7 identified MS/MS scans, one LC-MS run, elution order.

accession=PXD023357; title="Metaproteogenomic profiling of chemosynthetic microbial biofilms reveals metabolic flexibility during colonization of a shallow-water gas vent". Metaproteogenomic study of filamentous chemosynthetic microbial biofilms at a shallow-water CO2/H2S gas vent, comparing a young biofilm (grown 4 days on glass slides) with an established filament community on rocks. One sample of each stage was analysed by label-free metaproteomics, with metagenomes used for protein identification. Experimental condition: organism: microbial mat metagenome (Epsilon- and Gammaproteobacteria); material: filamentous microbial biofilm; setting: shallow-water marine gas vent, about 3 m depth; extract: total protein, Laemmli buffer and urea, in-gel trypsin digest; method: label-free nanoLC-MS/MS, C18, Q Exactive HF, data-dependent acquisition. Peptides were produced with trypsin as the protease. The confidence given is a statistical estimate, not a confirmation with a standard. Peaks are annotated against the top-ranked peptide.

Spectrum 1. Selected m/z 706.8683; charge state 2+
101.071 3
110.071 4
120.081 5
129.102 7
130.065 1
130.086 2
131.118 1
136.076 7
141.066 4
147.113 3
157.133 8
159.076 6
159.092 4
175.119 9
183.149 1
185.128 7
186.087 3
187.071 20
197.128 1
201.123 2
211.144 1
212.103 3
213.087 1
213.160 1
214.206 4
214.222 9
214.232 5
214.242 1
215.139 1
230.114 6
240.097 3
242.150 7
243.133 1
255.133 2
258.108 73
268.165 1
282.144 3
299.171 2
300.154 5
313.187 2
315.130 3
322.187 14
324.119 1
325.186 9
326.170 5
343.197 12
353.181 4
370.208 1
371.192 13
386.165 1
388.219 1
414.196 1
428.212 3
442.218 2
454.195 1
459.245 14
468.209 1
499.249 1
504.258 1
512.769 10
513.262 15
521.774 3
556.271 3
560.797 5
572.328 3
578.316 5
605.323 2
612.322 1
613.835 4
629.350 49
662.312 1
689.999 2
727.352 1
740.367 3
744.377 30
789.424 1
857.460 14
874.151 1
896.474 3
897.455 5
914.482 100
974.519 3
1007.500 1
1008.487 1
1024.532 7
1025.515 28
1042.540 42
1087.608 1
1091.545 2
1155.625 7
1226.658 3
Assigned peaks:
  175.119 y1+ +R
  322.187 y2+ +F
  459.245 y3+ +H
  572.328 y4+ +L
  629.350 y5+ +G
  744.377 y6+ +D
  857.460 y7+ +L
  914.482 y8+ +G
  1042.540 y9+ +Q
  521.774 y9++
  1155.625 y10+ +L
  578.316 y10++
  1226.658 y11+ +A
  613.835 y11++
  187.071 b2+ +AD
  258.108 b3+ +A
  371.192 b4+ +L
  499.249 b5+ +Q
  556.271 b6+ +G
  1091.545 b11+
  442.218 y3-NH3+
  612.322 y5-NH3+
  727.352 y6-NH3+
  896.474 y8-H2O+
  897.455 y8-NH3+
  1024.532 y9-H2O+
  1025.515 y9-NH3+
  512.769 y9-H2O++
  513.262 y9-NH3++
  605.323 y11-NH3++
  240.097 b3-H2O+
  353.181 b4-H2O+
  159.076 a2+
  230.114 a3+
  343.197 a4+
  157.133 AL-CO internal
  185.128 AL internal
  186.087 QG internal
  242.150 LQ internal
  299.171 LQG internal
  300.154 DAL internal
  313.187 ALQ internal
  370.208 ALQG internal
  414.196 QGLD internal
  428.212 DALQ internal
  101.071 imm Q
  110.071 imm H
  120.081 imm F
Putative IDs:
1. ADALQGLDGLHFR (99%)

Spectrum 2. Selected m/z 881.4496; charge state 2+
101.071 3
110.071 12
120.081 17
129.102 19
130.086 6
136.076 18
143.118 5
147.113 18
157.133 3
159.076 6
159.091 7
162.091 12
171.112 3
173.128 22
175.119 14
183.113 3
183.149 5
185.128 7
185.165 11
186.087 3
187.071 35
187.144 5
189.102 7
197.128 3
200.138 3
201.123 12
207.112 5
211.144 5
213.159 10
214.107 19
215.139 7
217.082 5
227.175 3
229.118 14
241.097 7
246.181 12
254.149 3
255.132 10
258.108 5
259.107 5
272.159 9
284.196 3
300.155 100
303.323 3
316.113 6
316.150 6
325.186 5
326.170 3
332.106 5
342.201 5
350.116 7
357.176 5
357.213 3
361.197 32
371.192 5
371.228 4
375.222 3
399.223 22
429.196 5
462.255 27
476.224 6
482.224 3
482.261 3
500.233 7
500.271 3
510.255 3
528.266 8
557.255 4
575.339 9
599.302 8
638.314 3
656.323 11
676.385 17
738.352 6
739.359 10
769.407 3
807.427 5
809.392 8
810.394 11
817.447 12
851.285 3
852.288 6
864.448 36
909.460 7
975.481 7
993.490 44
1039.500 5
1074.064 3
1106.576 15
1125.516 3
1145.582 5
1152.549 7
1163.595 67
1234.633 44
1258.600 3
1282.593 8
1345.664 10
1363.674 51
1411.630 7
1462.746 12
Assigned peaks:
  147.113 y1+ +K
  246.181 y2+ +V
  375.222 y3+ +E
  462.255 y4+ +S
  575.339 y5+ +I
  676.385 y6+ +T
  807.427 y7+ +M
  864.448 y8+ +G
  993.490 y9+ +E
  1106.576 y10+ +I
  1163.595 y11+ +G
  1234.633 y12+ +A
  1363.674 y13+ +E
  1462.746 y14+ +V
  187.071 b2+ +DA
  300.155 b3+ +L
  399.223 b4+ +V
  528.266 b5+ +E
  599.302 b6+ +A
  656.323 b7+ +G
  769.407 b8+ +I
  129.102 y1-H2O+
  130.086 y1-NH3+
  357.213 y3-H2O+
  975.481 y9-H2O+
  1145.582 y11-H2O+
  1345.664 y13-H2O+
  510.255 b5-H2O+
  638.314 b7-H2O+
  159.076 a2+
  272.159 a3+
  371.228 a4+
  500.271 a5+
  143.118 GI-CO internal
  157.133 AL-CO internal
  171.112 GI internal
  173.128 IS-CO internal
  183.113 IS-H2O internal
  185.128 AL internal
  185.165 LV-CO internal
  187.144 TI-CO internal
  197.128 TI-H2O internal
  201.123 IS internal
  213.159 LV internal
  215.139 TI internal
  217.082 SE internal
  229.118 VE internal
  258.108 EAG internal
  284.196 ALV internal
  316.150 SEV internal
  342.201 LVE internal
  357.176 VEAG internal
  371.192 EAGI internal
Putative IDs:
1. DALVEAGIEGMTISEVK (99%)

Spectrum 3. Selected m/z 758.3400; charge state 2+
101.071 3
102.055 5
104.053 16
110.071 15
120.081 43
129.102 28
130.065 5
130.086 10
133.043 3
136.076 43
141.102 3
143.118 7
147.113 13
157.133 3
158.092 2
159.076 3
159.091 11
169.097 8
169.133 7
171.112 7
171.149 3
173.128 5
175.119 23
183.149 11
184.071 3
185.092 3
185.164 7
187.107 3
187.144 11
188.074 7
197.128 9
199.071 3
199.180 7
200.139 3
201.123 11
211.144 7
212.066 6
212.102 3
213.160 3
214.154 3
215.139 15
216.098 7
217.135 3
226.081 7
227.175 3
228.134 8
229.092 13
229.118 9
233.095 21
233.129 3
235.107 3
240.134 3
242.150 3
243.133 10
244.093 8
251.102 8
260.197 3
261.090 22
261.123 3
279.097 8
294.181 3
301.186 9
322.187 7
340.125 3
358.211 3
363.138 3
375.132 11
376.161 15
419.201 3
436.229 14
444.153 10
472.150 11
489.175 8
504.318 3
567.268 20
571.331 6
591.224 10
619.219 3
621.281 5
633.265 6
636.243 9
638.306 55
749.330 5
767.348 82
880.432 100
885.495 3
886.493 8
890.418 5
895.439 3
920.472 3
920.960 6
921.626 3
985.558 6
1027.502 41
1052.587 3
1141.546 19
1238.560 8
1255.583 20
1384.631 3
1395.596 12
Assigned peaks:
  175.119 y1+ +R
  322.187 y2+ +F
  436.229 y3+ +N
  567.268 y4+ +M
  638.306 y5+ +A
  767.348 y6+ +E
  880.432 y7+ +L
  1027.502 y8+ +F
  1141.546 y9+ +N
  1255.583 y10+ +N
  261.090 b2+ +[+42.0106]-M[+15.9949]A
  375.132 b3+ +N
  489.175 b4+ +N
  636.243 b5+ +F
  749.330 b6+ +L
  158.092 y1-NH3+
  419.201 y3-NH3+
  621.281 y5-NH3+
  1238.560 y10-NH3+
  472.150 b4-NH3+
  619.219 b5-NH3+
  233.095 a2+
  215.139 LE-CO internal
  229.092 NN internal
  243.133 LE internal
  376.161 NNF internal
  102.055 imm E
  104.053 imm M
  120.081 imm F
Putative IDs:
1. [+42.0106]-M[+15.9949]ANNFLEAMNFR (99%)

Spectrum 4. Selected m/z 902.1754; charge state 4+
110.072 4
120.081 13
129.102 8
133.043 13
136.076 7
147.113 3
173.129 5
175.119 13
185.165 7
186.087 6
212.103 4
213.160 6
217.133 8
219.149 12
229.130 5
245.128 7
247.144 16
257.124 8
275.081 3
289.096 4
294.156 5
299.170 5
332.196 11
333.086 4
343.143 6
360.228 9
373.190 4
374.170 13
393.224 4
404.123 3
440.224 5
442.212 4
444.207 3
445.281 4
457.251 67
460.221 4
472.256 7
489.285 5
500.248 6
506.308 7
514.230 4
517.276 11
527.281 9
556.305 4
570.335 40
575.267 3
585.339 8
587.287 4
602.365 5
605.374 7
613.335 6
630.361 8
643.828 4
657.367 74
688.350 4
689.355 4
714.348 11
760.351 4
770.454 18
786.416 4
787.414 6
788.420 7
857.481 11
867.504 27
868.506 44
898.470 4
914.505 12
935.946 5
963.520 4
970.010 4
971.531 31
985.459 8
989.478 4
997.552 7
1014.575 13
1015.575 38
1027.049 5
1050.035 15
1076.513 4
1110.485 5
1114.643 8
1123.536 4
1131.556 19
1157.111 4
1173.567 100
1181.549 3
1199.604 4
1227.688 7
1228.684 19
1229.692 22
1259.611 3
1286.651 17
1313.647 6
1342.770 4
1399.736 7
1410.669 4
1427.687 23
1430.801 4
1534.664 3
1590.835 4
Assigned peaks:
  175.119 y1+ +R
  457.251 y4+ +PNA
  229.130 y4++
  570.335 y5+ +L
  657.367 y6+ +S
  770.454 y7+ +I
  857.481 y8+ +S
  914.505 y9+ +G
  971.531 y10+ +G
  1131.556 y11+ +C[+57.0215]
  1259.611 y13+ +GA
  1534.664 y15+ +DC[+57.0215]
  247.144 b2+ +FV
  360.228 b3+ +I
  898.470 b9+
  997.552 b10+ +V
  1199.604 b12+ +SD
  1313.647 b13+ +N
  1427.687 b14+ +N
  714.348 b14++
  440.224 y4-NH3+
  1410.669 b14-NH3+
  219.149 a2+
  275.081 C[+57.0215]GG internal
  289.096 C[+57.0215]GA internal
  333.086 DC[+57.0215]G internal
  374.170 PFE internal
  404.123 DC[+57.0215]GA internal
  110.072 imm H
  120.081 imm F
  133.043 imm C(cam)
Putative IDs:
1. FVIISGHGSVSDNNPFESALDC[+57.0215]GAC[+57.0215]GGSISLPNAR (99%)

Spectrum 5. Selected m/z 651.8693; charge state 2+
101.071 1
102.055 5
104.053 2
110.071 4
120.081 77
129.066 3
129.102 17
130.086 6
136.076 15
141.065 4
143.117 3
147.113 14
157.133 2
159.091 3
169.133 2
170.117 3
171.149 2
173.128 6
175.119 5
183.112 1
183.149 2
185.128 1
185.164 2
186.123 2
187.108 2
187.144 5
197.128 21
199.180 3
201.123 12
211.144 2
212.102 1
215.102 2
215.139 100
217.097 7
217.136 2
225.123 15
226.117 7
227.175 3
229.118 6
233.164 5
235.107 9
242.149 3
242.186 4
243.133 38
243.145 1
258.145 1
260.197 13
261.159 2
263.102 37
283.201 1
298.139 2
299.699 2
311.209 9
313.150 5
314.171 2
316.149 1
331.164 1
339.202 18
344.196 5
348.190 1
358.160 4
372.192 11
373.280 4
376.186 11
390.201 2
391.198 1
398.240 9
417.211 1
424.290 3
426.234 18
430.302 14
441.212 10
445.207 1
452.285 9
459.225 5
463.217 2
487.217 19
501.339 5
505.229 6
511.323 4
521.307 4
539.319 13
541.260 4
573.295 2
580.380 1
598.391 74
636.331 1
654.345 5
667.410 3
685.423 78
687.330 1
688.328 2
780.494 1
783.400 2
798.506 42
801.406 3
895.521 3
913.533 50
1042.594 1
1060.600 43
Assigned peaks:
  147.113 y1+ +K
  260.197 y2+ +I
  373.280 y3+ +I
  430.302 y4+ +G
  501.339 y5+ +A
  598.391 y6+ +P
  299.699 y6++
  685.423 y7+ +S
  798.506 y8+ +L
  913.533 y9+ +D
  1060.600 y10+ +F
  243.133 b2+ +EL
  390.201 b3+ +F
  505.229 b4+ +D
  129.102 y1-H2O+
  130.086 y1-NH3+
  242.186 y2-H2O+
  667.410 y7-H2O+
  780.494 y8-H2O+
  895.521 y9-H2O+
  1042.594 y10-H2O+
  225.123 b2-H2O+
  372.192 b3-H2O+
  487.217 b4-H2O+
  687.330 b6-H2O+
  102.055 a1+
  215.139 a2+
  101.071 AG-CO internal
  129.066 AG internal
  173.128 LS-CO internal
  183.112 LS-H2O internal
  199.180 II-CO internal
  201.123 LS internal
  226.117 PAG internal
  227.175 II internal
  229.118 DL internal
  233.164 LF-CO internal
  235.107 FD-CO internal
  242.149 AGI internal
  261.159 LF internal
  263.102 FD internal
  298.139 DLS-H2O internal
  313.150 SPAG internal
  316.149 DLS internal
  339.202 PAGI internal
  376.186 LFD internal
  452.285 PAGII internal
  463.217 FDLS internal
  120.081 imm F
Putative IDs:
1. ELFDLSPAGIIK (99%)

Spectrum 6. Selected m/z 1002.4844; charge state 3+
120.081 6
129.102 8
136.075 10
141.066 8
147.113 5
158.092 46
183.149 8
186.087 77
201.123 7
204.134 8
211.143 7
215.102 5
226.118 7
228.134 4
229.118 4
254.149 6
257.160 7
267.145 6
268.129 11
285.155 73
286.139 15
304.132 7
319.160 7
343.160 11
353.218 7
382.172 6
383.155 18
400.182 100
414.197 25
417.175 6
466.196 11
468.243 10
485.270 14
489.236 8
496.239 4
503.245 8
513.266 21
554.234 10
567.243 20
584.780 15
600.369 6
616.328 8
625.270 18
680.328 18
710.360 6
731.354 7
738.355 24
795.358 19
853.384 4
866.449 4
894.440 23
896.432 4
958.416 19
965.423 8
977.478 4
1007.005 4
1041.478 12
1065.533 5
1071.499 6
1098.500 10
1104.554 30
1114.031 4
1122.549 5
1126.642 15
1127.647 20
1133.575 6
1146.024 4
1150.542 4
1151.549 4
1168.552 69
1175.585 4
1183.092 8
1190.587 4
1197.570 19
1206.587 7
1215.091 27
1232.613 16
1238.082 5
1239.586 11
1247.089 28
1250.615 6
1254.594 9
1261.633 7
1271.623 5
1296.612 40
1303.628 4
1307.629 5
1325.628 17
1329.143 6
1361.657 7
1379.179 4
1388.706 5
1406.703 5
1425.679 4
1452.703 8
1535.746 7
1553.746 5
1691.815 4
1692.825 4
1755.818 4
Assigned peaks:
  147.113 y1+ +K
  204.134 y2+ +G
  319.160 y3+ +D
  466.196 y4+ +M[+15.9949]
  567.243 y5+ +T
  680.328 y6+ +L
  795.358 y7+ +D
  958.416 y8+ +Y
  1071.499 y9+ +L
  1168.552 y10+ +P
  584.780 y10++
  1239.586 y11+ +A
  1296.612 y12+ +G
  1452.703 y14+ +GV
  1755.818 y17+ +GVM[+15.9949]
  1247.089 y24++
  1303.628 y25++ +I
  186.087 b2+ +NA
  285.155 b3+ +V
  400.182 b4+ +D
  513.266 b5+ +I
  1250.615 b12+
  1307.629 b13+ +G
  1406.703 b14+ +V
  1553.746 b15+ +M[+15.9949]
  129.102 y1-H2O+
  503.245 y5-CH4SO+
  616.328 y6-CH4SO+
  731.354 y7-CH4SO+
  1104.554 y10-CH4SO+
  1150.542 y10-H2O+
  1175.585 y11-CH4SO+
  1388.706 y14-CH4SO+
  1535.746 y15-CH4SO+
  1215.091 y24-CH4SO++
  1238.082 y24-H2O++
  267.145 b3-H2O+
  268.129 b3-NH3+
  382.172 b4-H2O+
  383.155 b4-NH3+
  496.239 b5-NH3+
  1232.613 b12-H2O+
  1691.815 b17-H2O+
  158.092 a2+
  257.160 a3+
  485.270 a5+
  183.149 IP-CO internal
  201.123 DI-CO internal
  211.143 IP internal
  215.102 VD internal
  226.118 GAP internal
  228.134 VGA internal
  229.118 DI internal
  286.139 AVD internal
  304.132 GVM[+15.9949] internal
  417.175 PGFD internal
  489.236 PLYD internal
  554.234 PGFDH internal
  625.270 PGFDHA internal
  120.081 imm F
  136.075 imm Y
  1151.549 y10-H2O+ M+1
  1692.825 b17-H2O+ M+1
Putative IDs:
1. NAVDIPGFDHALGVM[+15.9949]GVGAPLYDLTM[+15.9949]DGK (99%)

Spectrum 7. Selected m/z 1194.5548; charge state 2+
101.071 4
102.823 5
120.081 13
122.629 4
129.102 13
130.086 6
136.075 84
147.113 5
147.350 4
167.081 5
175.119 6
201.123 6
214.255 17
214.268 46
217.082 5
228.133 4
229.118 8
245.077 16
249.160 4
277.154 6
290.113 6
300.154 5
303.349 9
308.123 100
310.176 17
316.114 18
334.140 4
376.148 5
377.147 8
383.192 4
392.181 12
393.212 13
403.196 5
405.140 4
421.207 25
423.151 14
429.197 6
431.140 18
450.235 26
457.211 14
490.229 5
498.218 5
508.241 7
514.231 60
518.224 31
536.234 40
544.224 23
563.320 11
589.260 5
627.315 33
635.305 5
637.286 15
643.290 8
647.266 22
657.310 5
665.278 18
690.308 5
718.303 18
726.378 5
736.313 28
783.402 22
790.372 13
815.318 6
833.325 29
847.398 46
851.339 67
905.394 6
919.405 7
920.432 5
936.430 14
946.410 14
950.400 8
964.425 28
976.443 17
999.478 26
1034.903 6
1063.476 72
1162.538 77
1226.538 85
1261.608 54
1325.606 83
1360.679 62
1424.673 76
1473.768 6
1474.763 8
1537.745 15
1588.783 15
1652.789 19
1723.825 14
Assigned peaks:
  147.113 y1+ +K
  310.176 y2+ +Y
  457.211 y3+ +M[+15.9949]
  514.231 y4+ +G
  627.315 y5+ +L
  790.372 y6+ +Y
  847.398 y7+ +G
  976.443 y8+ +E
  1226.538 y10+ +YS
  1424.673 y12+ +VV
  1537.745 y13+ +I
  1652.789 y14+ +D
  1723.825 y15+ +A
  308.123 b3+ +SGY
  421.207 b4+ +L
  536.234 b5+ +D
  665.278 b6+ +E
  736.313 b7+ +A
  851.339 b8+ +D
  964.425 b9+ +I
  129.102 y1-H2O+
  130.086 y1-NH3+
  450.235 y4-CH4SO+
  563.320 y5-CH4SO+
  726.378 y6-CH4SO+
  783.402 y7-CH4SO+
  999.478 y9-CH4SO+
  1162.538 y10-CH4SO+
  1261.608 y11-CH4SO+
  1360.679 y12-CH4SO+
  1473.768 y13-CH4SO+
  1588.783 y14-CH4SO+
  290.113 b3-H2O+
  403.196 b4-H2O+
  518.224 b5-H2O+
  647.266 b6-H2O+
  718.303 b7-H2O+
  833.325 b8-H2O+
  946.410 b9-H2O+
  393.212 a4+
  508.241 a5+
  637.286 a6+
  936.430 a9+
  201.123 LD-CO internal
  217.082 SE internal
  229.118 LD internal
  245.077 DE internal
  249.160 YL-CO internal
  277.154 YL internal
  300.154 ADI internal
  316.114 DEA internal
  392.181 YLD internal
  429.197 LDEA internal
  431.140 DEAD internal
  136.075 imm Y
  1474.763 y13-CH4SO+ M+1
Putative IDs:
1. SGYLDEADIVVYSEGYLGM[+15.9949]YK (99%)